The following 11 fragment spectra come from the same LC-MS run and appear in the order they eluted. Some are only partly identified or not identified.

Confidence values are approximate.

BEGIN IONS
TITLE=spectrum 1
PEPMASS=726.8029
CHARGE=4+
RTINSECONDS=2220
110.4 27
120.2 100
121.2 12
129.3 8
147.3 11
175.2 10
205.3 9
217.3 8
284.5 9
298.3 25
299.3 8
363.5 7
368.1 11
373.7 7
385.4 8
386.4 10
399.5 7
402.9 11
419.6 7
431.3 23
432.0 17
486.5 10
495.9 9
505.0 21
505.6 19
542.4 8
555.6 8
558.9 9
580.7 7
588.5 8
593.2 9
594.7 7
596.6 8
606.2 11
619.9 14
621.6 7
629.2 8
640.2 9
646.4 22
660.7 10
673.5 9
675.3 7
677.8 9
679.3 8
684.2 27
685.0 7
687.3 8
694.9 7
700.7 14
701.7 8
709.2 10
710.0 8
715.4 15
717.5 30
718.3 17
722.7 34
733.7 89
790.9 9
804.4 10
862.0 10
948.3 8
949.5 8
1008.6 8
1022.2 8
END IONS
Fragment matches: {"147.3": "y1", "284.5": "y2", "385.4": "y3", "486.5": "y4", "646.4": "y5", "804.4": "y7", "402.9": "y7++", "1008.6": "y9", "505.0": "y9++", "640.2": "y17+++", "298.3": "b2", "399.5": "b3", "684.2": "b11++", "790.9": "b13++", "1022.2": "b17++", "129.3": "y1-H2O", "715.4": "y6-H2O", "733.7": "b12++ or y6", "120.2": "F immonium"}
Interpretation: HC[Carbamidomethyl]TDQQSENHEVDTDVFGASC[Carbamidomethyl]TTHK selected as M+1 (50%); else HC[Carbamidomethyl]TDQQSEN[Deamidated]HEVDTDVFGASC[Carbamidomethyl]TTHK (15%); else HC[Carbamidomethyl]TDQQ[Deamidated]SENHEVDTDVFGASC[Carbamidomethyl]TTHK (15%); else HC[Carbamidomethyl]TDQ[Deamidated]QSENHEVDTDVFGASC[Carbamidomethyl]TTHK (10%)

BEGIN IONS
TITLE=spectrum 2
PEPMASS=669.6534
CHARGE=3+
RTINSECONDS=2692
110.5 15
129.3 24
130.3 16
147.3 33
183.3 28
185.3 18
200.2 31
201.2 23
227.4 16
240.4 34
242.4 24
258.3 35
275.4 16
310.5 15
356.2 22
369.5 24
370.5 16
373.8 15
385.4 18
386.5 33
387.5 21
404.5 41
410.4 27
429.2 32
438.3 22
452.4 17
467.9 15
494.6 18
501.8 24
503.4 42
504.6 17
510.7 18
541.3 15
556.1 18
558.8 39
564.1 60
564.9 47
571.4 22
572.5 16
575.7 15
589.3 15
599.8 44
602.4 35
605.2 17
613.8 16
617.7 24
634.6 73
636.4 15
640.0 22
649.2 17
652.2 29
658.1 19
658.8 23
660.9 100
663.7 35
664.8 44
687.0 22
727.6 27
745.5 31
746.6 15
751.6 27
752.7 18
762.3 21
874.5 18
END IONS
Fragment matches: {"147.3": "y1", "275.4": "y2", "404.5": "y3", "503.4": "y4", "634.6": "y5", "385.4": "b3", "571.4": "b5", "745.5": "b7", "494.6": "b9++", "558.8": "b10++", "258.3": "y2-NH3", "242.4": "a2", "129.3": "a1 or y1-H2O", "663.7": "p-H2O+++", "504.6": "y4 M+1", "746.6": "b7 M+1"}
Interpretation: RLDGESSELQ[Deamidated]EQMVEQK (55%); else RLDGESSELQEQMVEQK selected as M+1 (30%)

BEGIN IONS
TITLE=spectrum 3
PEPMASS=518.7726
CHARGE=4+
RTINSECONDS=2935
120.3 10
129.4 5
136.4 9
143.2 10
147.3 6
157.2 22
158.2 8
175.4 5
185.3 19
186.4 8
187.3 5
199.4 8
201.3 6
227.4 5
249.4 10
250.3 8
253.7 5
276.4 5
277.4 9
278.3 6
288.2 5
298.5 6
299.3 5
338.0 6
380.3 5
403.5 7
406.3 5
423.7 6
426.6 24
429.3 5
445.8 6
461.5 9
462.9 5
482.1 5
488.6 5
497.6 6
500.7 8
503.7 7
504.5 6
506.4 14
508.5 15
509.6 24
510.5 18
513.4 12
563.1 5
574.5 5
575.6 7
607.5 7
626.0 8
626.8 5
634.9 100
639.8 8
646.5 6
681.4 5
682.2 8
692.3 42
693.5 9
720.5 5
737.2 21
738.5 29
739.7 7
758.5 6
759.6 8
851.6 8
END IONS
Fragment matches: no ion series assigned
Interpretation: no peptide assigned

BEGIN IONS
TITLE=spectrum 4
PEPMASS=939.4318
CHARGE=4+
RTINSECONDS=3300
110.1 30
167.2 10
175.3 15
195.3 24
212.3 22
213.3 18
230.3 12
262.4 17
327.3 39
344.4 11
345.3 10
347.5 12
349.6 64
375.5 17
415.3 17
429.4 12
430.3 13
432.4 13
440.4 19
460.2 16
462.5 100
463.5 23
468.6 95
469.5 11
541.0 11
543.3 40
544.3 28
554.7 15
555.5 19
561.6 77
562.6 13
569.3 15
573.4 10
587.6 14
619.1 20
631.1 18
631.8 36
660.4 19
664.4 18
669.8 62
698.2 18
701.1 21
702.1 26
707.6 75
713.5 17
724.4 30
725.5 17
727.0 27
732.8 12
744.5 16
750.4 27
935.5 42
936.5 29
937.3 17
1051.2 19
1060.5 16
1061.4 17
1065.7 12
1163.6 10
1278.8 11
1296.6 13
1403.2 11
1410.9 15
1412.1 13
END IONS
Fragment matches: {"175.3": "y1", "262.4": "y2", "349.6": "y3", "462.5": "y4", "561.6": "y5", "724.4": "y6", "935.5": "y8", "468.6": "y8++", "1163.6": "y10", "1278.8": "y11", "195.3": "b2", "415.3": "b4", "543.3": "b5", "619.1": "b11++", "727.0": "b13++", "1051.2": "b19-H2O++", "167.2": "a2", "110.1": "H immonium", "463.5": "y4 M+1", "562.6": "y5 M+1", "725.5": "y6 M+1", "936.5": "y8 M+1"}
Interpretation: HGGYQPSDEHKTDLNPDNLQGGDDLDPNYVLSSR selected as M+1 (30%); else HGGYQPSDEHKTDLN[Deamidated]PDNLQGGDDLDPNYVLSSR (25%); else HGGYQPSDEHKTDLNPDN[Deamidated]LQGGDDLDPNYVLSSR (20%); else HGGYQ[Deamidated]PSDEHKTDLNPDNLQGGDDLDPNYVLSSR (5%)

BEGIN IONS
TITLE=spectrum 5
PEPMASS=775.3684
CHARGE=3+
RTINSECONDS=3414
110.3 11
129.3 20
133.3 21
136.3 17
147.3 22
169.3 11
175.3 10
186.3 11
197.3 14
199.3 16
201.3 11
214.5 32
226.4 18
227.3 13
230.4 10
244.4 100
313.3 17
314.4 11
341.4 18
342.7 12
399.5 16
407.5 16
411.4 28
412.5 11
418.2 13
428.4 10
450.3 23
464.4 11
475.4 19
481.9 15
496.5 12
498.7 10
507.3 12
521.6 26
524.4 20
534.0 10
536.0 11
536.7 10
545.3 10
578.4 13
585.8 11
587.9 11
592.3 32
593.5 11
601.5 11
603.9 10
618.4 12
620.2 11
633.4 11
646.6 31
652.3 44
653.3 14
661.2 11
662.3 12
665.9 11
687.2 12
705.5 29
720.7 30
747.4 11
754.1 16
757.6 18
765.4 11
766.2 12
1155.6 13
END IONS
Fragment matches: {"147.3": "y1", "244.4": "y2", "407.5": "y3", "521.6": "y4", "592.3": "y5", "705.5": "y6", "418.2": "y7++", "652.3": "y16+++", "313.3": "b3", "464.4": "b9++", "129.3": "y1-H2O", "226.4": "y2-H2O", "197.3": "b2-NH3", "186.3": "a2", "214.5": "b2 or b5++", "110.3": "H immonium", "136.3": "Y immonium", "593.5": "y5 M+1"}
Interpretation: VNVGGHSYLLEC[Carbamidomethyl]C[Carbamidomethyl]ELANYPK selected as M+1 (85%)

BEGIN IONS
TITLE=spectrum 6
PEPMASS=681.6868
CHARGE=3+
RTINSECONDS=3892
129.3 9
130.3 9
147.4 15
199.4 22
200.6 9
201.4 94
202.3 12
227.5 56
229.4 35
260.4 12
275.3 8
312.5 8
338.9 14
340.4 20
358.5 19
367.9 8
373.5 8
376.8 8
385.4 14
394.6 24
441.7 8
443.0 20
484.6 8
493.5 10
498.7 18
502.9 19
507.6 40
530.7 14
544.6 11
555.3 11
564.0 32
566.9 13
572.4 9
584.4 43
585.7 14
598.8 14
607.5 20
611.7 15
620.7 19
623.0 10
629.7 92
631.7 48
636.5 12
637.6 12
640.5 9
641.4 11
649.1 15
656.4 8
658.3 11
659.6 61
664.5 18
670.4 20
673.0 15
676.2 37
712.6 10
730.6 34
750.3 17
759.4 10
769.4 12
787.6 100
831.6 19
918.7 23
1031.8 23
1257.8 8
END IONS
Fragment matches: {"147.4": "y1", "275.3": "y2", "584.4": "y5", "712.6": "y6", "636.5": "y11++", "750.3": "y13++", "229.4": "b2", "358.5": "b3", "658.3": "b6", "507.6": "b9++", "129.3": "y1-H2O", "340.4": "b3-H2O", "640.5": "b6-H2O", "641.4": "b6-NH3", "498.7": "b9-H2O++", "201.4": "a2"}
Interpretation: DLEGENIEIVFAKPPDQK selected as M+1 (85%)

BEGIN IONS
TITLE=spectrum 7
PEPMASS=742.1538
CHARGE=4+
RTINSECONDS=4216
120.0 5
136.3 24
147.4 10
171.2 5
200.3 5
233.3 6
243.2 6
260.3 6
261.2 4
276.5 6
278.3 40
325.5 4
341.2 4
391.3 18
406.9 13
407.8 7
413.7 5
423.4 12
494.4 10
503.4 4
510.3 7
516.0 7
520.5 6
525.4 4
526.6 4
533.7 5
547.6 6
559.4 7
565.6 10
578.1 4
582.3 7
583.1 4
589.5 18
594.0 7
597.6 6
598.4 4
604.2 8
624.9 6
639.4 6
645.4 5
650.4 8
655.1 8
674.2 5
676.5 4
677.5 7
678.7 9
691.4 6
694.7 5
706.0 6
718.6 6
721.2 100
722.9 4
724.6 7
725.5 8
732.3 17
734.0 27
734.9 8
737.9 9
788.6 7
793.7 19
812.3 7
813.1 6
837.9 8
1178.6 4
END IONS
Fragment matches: no ion series assigned
Interpretation: none found

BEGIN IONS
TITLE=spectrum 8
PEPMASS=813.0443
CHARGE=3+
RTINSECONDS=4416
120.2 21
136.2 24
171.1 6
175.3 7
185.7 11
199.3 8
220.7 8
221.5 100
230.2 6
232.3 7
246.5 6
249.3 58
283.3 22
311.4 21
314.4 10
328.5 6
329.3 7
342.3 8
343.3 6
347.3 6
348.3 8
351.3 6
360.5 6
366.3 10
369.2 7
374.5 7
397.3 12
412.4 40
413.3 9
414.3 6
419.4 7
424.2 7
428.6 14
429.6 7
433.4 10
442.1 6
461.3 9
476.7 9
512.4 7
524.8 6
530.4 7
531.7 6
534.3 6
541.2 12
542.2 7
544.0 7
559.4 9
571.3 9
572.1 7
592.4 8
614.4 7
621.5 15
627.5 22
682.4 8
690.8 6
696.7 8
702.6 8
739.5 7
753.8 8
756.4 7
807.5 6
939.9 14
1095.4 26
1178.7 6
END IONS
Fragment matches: no ion series assigned
Interpretation: unassigned

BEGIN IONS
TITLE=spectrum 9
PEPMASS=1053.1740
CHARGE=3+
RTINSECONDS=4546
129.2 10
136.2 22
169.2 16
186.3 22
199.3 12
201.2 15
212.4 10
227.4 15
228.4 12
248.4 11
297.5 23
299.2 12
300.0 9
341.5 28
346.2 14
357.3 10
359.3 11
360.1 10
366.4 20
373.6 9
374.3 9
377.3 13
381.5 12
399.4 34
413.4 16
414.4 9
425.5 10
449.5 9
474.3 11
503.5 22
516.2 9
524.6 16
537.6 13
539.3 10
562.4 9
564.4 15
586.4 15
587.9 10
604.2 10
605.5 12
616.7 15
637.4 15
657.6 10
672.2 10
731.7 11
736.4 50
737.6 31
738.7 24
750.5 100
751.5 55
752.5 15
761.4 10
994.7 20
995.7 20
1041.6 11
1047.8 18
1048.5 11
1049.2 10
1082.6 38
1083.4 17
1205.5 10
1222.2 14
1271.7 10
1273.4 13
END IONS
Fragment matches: {"248.4": "y2", "377.3": "y3", "524.6": "y4", "750.5": "y6", "994.7": "y8", "1041.6": "y18++", "199.3": "b2", "449.5": "b4", "564.4": "b5", "736.4": "b7", "474.3": "b9++", "1082.6": "b20++", "129.2": "y1-H2O", "359.3": "y3-H2O", "136.2": "Y immonium", "751.5": "y6 M+1"}
Interpretation: VVLHDGDPNEPVSDYINAN[Deamidated]IIMPEFETK (40%); else VVLHDGDPN[Deamidated]EPVSDYINANIIMPEFETK (35%); else VVLHDGDPNEPVSDYIN[Deamidated]ANIIMPEFETK (10%)

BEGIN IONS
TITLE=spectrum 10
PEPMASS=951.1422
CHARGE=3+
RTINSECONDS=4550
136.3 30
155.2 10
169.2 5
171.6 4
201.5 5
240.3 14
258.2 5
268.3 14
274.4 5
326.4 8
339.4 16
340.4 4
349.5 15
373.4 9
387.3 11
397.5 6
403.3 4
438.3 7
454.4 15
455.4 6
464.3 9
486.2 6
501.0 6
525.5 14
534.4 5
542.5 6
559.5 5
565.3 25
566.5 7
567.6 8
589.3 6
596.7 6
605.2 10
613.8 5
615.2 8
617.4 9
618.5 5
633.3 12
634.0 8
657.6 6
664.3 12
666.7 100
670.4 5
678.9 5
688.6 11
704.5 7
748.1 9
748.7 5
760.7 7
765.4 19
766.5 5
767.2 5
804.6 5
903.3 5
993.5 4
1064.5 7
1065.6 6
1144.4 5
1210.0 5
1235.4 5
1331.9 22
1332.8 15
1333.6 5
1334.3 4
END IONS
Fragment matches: {"349.5": "y3", "464.3": "y4", "565.3": "y5", "664.3": "y6", "765.4": "y7", "993.5": "y9", "1064.5": "y10", "589.3": "y11++", "1331.9": "y13", "666.7": "y13++", "748.1": "y14++", "373.4": "b4", "486.2": "b5", "633.3": "b6", "704.5": "b7", "903.3": "b9", "678.9": "b13++", "760.7": "b14++", "169.2": "b2-H2O", "136.3": "Y immonium", "766.5": "y7 M+1", "1065.6": "y10 M+1"}
Interpretation: VSGELFAQAPVEQYPGIAVETVTDSSR selected as M+1 (85%)

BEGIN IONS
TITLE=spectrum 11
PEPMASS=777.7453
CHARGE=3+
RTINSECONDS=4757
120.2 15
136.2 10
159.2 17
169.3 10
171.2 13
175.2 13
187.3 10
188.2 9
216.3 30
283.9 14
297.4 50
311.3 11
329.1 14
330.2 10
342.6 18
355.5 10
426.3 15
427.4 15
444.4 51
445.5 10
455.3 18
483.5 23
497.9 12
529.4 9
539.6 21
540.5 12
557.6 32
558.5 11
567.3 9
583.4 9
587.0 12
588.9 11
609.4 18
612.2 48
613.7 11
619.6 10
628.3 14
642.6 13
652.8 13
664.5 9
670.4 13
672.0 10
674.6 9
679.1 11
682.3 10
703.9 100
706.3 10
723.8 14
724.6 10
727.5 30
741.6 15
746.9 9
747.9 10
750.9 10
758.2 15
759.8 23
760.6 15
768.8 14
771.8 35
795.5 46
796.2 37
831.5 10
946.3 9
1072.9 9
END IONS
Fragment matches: {"175.2": "y1", "703.9": "y12++", "747.9": "y13++", "796.2": "y14++", "831.5": "y15++", "216.3": "b2", "444.4": "b4", "557.6": "b5", "670.4": "b6", "741.6": "b7", "311.3": "b3-H2O", "426.3": "b4-H2O", "771.8": "p-H2O+++", "159.2": "W immonium", "445.5": "b4 M+1", "558.5": "b5 M+1"}
Interpretation: NTLDLIAPSPADVQ[Deamidated]HWVQGLR (45%); else NTLDLIAPSPADVQHWVQGLR selected as M+1 (30%); else NTLDLIAPSPADVQHWVQ[Deamidated]GLR (10%)

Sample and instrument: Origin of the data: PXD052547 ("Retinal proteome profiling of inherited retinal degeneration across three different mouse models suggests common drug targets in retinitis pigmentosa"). The biological source of the sample is Mus musculus. Experimental condition: material: retina; genotype: RhoP23H/WT heterozygous; health: retinitis pigmentosa model (autosomal dominant). Digest: trypsin. Instrument: Orbitrap Fusion Lumos, HCD. Fragment masses are of low resolution, good to about 0.5 m/z.